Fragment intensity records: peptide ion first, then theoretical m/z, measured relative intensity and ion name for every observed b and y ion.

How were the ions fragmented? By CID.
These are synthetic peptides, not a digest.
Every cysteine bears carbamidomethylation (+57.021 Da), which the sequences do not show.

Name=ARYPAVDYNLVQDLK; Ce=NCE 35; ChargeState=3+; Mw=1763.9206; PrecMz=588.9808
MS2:
- 196.108(1) (b(3) 2+)
- 228.146(2) (b(2))
- 252.145(1) (y(4) 2+)
- 260.197(10) (y(2))
- 280.153(1) (b(5) 2+)
- 301.679(1) (y(5) 2+)
- 329.687(10) (b(6) 2+)
- 358.221(5) (y(6) 2+)
- 375.224(21) (y(3))
- 387.201(12) (b(7) 2+)
- 391.209(3) (b(3))
- 415.243(6) (y(7) 2+)
- 468.732(42) (b(8) 2+)
- 488.262(8) (b(4))
- 496.774(19) (y(8) 2+)
- 503.282(54) (y(4))
- 525.754(45) (b(9) 2+)
- 554.288(11) (y(9) 2+)
- 559.299(16) (b(5))
- 582.296(56) (b(10) 2+)
- 602.351(100) (y(5))
- 631.830(51) (b(11) 2+)
- 658.367(17) (b(6))
- 687.867(6) (y(12) 2+)
- 695.859(27) (b(12) 2+)
- 715.435(25) (y(6))
- 753.373(16) (b(13) 2+)
- 769.398(2) (y(13) 2+)
- 773.394(19) (b(7))
- 809.915(85) (b(14) 2+)
- 829.478(22) (y(7))
- 847.449(1) (y(14) 2+)
- 936.457(7) (b(8))
- 992.541(4) (y(8))
- 1050.500(5) (b(9))
- 1107.568(4) (y(9))
- 1163.584(2) (b(10))
- 1206.636(1) (y(10))
- 1262.653(1) (b(11))

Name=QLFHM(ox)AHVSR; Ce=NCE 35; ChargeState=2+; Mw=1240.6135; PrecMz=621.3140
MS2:
- 175.119(2) (y(1))
- 242.150(2) (b(2))
- 262.151(2) (y(2))
- 285.161(1) (y(5) 2+)
- 337.160(1) (b(5) 2+)
- 361.219(95) (y(3))
- 389.218(3) (b(3))
- 427.208(2) (y(7) 2+)
- 441.208(1) (b(7) 2+)
- 498.278(4) (y(4))
- 500.743(50) (y(8) 2+)
- 526.277(5) (b(4))
- 534.258(4) (b(9) 2+)
- 557.285(100) (y(9) 2+)
- 569.315(6) (y(5))
- 673.313(3) (b(5))
- 716.351(3) (y(6))
- 744.350(2) (b(6))
- 853.410(6) (y(7))
- 881.409(2) (b(7))
- 980.477(1) (b(8))
- 1000.478(19) (y(8))
- 1067.509(16) (b(9))
- 1113.562(25) (y(9))

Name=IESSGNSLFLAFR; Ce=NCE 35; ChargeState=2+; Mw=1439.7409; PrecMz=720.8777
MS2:
- 243.134(23) (b(2))
- 322.187(36) (y(2))
- 330.166(7) (b(3))
- 393.224(53) (y(3))
- 417.198(2) (b(4))
- 427.250(1) (y(7) 2+)
- 474.219(2) (b(5))
- 484.272(1) (y(8) 2+)
- 506.309(49) (y(4))
- 512.782(1) (y(9) 2+)
- 556.298(2) (y(10) 2+)
- 588.262(7) (b(6))
- 599.814(48) (y(11) 2+)
- 653.377(69) (y(5))
- 664.336(13) (y(12) 2+)
- 675.294(6) (b(7))
- 766.461(27) (y(6))
- 788.378(10) (b(8))
- 853.493(31) (y(7))
- 935.447(11) (b(9))
- 967.536(21) (y(8))
- 1024.557(28) (y(9))
- 1048.531(15) (b(10))
- 1111.589(24) (y(10))
- 1119.568(14) (b(11))
- 1198.621(100) (y(11))
- 1266.636(6) (b(12))
- 1327.664(2) (y(12))

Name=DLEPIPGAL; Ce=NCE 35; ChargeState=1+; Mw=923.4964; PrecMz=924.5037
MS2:
- 260.160(1) (y(3))
- 357.213(100) (y(4))
- 358.161(5) (b(3))
- 455.214(3) (b(4))
- 470.297(1) (y(5))
- 567.350(72) (y(6))
- 568.298(32) (b(5))
- 665.350(2) (b(6))
- 696.393(11) (y(7))
- 722.372(7) (b(7))
- 793.409(80) (b(8))
- 809.477(2) (y(8))

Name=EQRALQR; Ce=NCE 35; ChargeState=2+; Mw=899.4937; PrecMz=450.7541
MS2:
- 175.119(16) (y(1))
- 243.127(6) (b(4) 2+)
- 244.153(2) (y(4) 2+)
- 258.108(2) (b(2))
- 303.178(5) (y(2))
- 322.204(11) (y(5) 2+)
- 363.698(2) (b(6) 2+)
- 386.233(100) (y(6) 2+)
- 414.210(9) (b(3))
- 416.262(7) (y(3))
- 485.247(2) (b(4))
- 487.299(7) (y(4))
- 598.331(3) (b(5))
- 643.400(1) (y(5))
- 726.389(14) (b(6))
- 771.458(1) (y(6))

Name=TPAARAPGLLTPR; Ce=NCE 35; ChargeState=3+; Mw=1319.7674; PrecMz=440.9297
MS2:
- 175.119(2) (y(1))
- 187.113(1) (y(3) 2+)
- 199.108(8) (b(2))
- 243.655(2) (y(4) 2+)
- 249.145(1) (b(5) 2+)
- 270.145(3) (b(3))
- 272.172(3) (y(2))
- 284.664(1) (b(6) 2+)
- 300.197(1) (y(5) 2+)
- 333.190(1) (b(7) 2+)
- 341.182(2) (b(4))
- 361.701(1) (b(8) 2+)
- 373.219(8) (y(3))
- 377.235(2) (y(7) 2+)
- 412.753(2) (y(8) 2+)
- 418.243(7) (b(9) 2+)
- 486.303(7) (y(4))
- 490.804(3) (y(9) 2+)
- 497.283(1) (b(5))
- 525.309(2) (b(11) 2+)
- 526.322(21) (y(10) 2+)
- 561.841(100) (y(11) 2+)
- 568.320(2) (b(6))
- 573.835(1) (b(12) 2+)
- 599.388(1) (y(5))
- 610.367(20) (y(12) 2+)
- 656.409(2) (y(6))
- 665.373(1) (b(7))
- 722.394(1) (b(8))
- 753.462(1) (y(7))
- 824.499(1) (y(8))
- 835.478(2) (b(9))
- 948.562(1) (b(10))

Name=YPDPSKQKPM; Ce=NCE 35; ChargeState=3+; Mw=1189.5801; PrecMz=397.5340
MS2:
- 150.058(1) (y(1))
- 188.107(1) (y(3) 2+)
- 247.111(5) (y(2))
- 252.136(1) (y(4) 2+)
- 261.123(2) (b(2))
- 316.183(1) (y(5) 2+)
- 344.669(1) (b(6) 2+)
- 359.699(3) (y(6) 2+)
- 376.150(96) (b(3))
- 408.226(87) (y(7) 2+)
- 408.698(87) (b(7) 2+)
- 465.739(6) (y(8) 2+)
- 473.203(2) (b(4))
- 503.265(11) (y(4))
- 514.266(100) (y(9) 2+)
- 521.272(6) (b(9) 2+)
- 560.235(2) (b(5))
- 631.360(1) (y(5))
- 688.330(1) (b(6))
- 718.392(1) (y(6))
- 815.444(2) (y(7))
- 816.389(1) (b(7))
- 930.471(1) (y(8))
- 944.484(1) (b(8))

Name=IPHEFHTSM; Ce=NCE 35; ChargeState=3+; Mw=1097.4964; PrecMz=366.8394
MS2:
- 150.058(7) (y(1))
- 174.605(1) (b(3) 2+)
- 211.144(1) (b(2))
- 237.090(1) (y(2))
- 238.102(1) (y(4) 2+)
- 239.126(1) (b(4) 2+)
- 311.636(3) (y(5) 2+)
- 312.661(1) (b(5) 2+)
- 338.138(2) (y(3))
- 348.203(3) (b(3))
- 376.158(1) (y(6) 2+)
- 381.190(2) (b(6) 2+)
- 431.714(3) (b(7) 2+)
- 444.687(2) (y(7) 2+)
- 475.197(25) (y(4))
- 475.230(25) (b(8) 2+)
- 477.246(1) (b(4))
- 493.213(100) (y(8) 2+)
- 622.265(1) (y(5))
- 624.314(1) (b(5))
- 751.308(1) (y(6))
- 761.373(1) (b(6))
- 888.367(1) (y(7))

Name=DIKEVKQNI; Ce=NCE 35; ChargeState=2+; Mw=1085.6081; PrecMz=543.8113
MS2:
- 229.118(5) (b(2))
- 246.145(4) (y(2))
- 293.166(1) (b(5) 2+)
- 301.187(1) (y(5) 2+)
- 357.213(11) (b(3))
- 374.203(5) (y(3))
- 421.243(12) (b(7) 2+)
- 429.756(69) (y(7) 2+)
- 478.264(14) (b(8) 2+)
- 486.256(100) (b(4))
- 486.298(100) (y(8) 2+)
- 502.298(15) (y(4))
- 585.324(17) (b(5))
- 601.367(15) (y(5))
- 713.419(10) (b(6))
- 730.409(30) (y(6))
- 841.478(11) (b(7))
- 858.504(9) (y(7))
- 955.521(1) (b(8))

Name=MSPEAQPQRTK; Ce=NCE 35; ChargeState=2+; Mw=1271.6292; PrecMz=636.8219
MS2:
- 219.080(1) (b(2))
- 248.160(1) (y(2))
- 315.190(1) (y(5) 2+)
- 316.133(1) (b(3))
- 404.262(4) (y(3))
- 414.738(3) (y(7) 2+)
- 445.175(2) (b(4))
- 479.259(1) (y(8) 2+)
- 513.245(2) (b(9) 2+)
- 516.212(4) (b(5))
- 527.786(100) (y(9) 2+)
- 532.320(1) (y(4))
- 563.769(1) (b(10) 2+)
- 571.302(11) (y(10) 2+)
- 629.373(39) (y(5))
- 644.271(2) (b(6))
- 741.324(1) (b(7))
- 757.432(8) (y(6))
- 828.469(12) (y(7))
- 869.382(1) (b(8))
- 957.511(2) (y(8))
- 1025.483(3) (b(9))
- 1054.564(6) (y(9))
- 1126.531(1) (b(10))
- 1141.596(1) (y(10))

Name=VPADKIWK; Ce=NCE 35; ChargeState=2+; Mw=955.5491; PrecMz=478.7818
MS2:
- 147.113(1) (y(1))
- 197.128(2) (b(2))
- 256.147(1) (b(5) 2+)
- 268.166(1) (b(3))
- 287.689(1) (y(4) 2+)
- 312.689(1) (b(6) 2+)
- 333.192(2) (y(2))
- 345.203(1) (y(5) 2+)
- 380.721(3) (y(6) 2+)
- 383.193(2) (b(4))
- 405.729(1) (b(7) 2+)
- 429.248(100) (y(7) 2+)
- 446.276(1) (y(3))
- 511.287(1) (b(5))
- 574.371(3) (y(4))
- 624.372(2) (b(6))
- 689.398(2) (y(5))
- 760.435(13) (y(6))
- 810.451(4) (b(7))
- 857.488(6) (y(7))

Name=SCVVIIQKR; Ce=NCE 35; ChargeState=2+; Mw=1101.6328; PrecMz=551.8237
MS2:
- 175.119(9) (y(1))
- 248.070(29) (b(2))
- 303.214(8) (y(2))
- 329.224(4) (y(5) 2+)
- 347.138(44) (b(3))
- 378.758(5) (y(6) 2+)
- 428.292(28) (y(7) 2+)
- 431.272(26) (y(3))
- 446.207(31) (b(4))
- 508.308(17) (y(8) 2+)
- 544.357(64) (y(4))
- 559.291(9) (b(5))
- 657.441(88) (y(5))
- 672.375(8) (b(6))
- 756.509(100) (y(6))
- 800.433(5) (b(7))
- 855.577(49) (y(7))
- 928.528(3) (b(8))

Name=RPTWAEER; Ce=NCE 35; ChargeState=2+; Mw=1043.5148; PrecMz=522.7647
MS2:
- 175.119(40) (y(1))
- 254.161(16) (b(2))
- 271.148(1) (b(4) 2+)
- 304.162(86) (y(2))
- 345.664(1) (y(5) 2+)
- 355.209(2) (b(3))
- 371.188(2) (b(6) 2+)
- 433.204(2) (y(3))
- 435.709(3) (b(7) 2+)
- 444.714(7) (y(7) 2+)
- 504.241(19) (y(4))
- 541.288(6) (b(4))
- 612.325(13) (b(5))
- 690.321(7) (y(5))
- 741.368(100) (b(6))
- 791.368(17) (y(6))
- 870.410(75) (b(7))
- 888.421(45) (y(7))

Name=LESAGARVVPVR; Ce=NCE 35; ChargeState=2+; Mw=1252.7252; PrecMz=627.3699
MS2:
- 175.119(1) (y(1))
- 243.134(6) (b(2))
- 274.187(2) (y(2))
- 330.166(8) (b(3))
- 343.185(6) (b(7) 2+)
- 363.243(2) (y(6) 2+)
- 371.240(28) (y(3))
- 401.203(6) (b(4))
- 427.272(7) (y(8) 2+)
- 442.253(12) (b(9) 2+)
- 458.225(4) (b(5))
- 462.791(10) (y(9) 2+)
- 470.309(18) (y(4))
- 490.780(16) (b(10) 2+)
- 506.307(100) (y(10) 2+)
- 529.262(5) (b(6))
- 540.314(8) (b(11) 2+)
- 569.377(33) (y(5))
- 685.363(10) (b(7))
- 725.478(3) (y(6))
- 784.431(10) (b(8))
- 796.515(5) (y(7))
- 853.537(3) (y(8))
- 883.500(31) (b(9))
- 924.574(1) (y(9))
- 980.552(3) (b(10))
- 1011.606(2) (y(10))
- 1079.621(42) (b(11))
- 1140.648(1) (y(11))